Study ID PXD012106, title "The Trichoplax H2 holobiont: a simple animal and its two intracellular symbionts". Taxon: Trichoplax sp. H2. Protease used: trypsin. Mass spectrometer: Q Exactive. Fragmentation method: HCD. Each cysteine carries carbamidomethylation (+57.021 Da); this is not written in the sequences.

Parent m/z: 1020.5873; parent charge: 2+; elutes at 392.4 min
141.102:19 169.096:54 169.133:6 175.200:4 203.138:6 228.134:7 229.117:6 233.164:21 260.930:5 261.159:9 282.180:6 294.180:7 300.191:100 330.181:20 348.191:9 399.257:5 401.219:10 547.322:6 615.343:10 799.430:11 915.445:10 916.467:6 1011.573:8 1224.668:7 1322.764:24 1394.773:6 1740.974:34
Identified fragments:
203.14,y2
300.19,y3
399.26,y4
261.16,b2
348.19,b3
1740.97,b17
282.18,y3-H2O
1394.77,y14-NH3
330.18,b3-H2O
401.22,b4-H2O
233.16,a2
1011.57,prec-H2O++
141.10,int. AP-CO
169.10,int. AP
228.13,int. NI
Candidate: LFSAPLTLVASGNIEKVPAL
Certainty: probable, 90%
Modified residues: none
Calculated mass: 2039.1667 Da
Precursor mass error: -3.2 ppm
Share of listed intensity explained: 76%
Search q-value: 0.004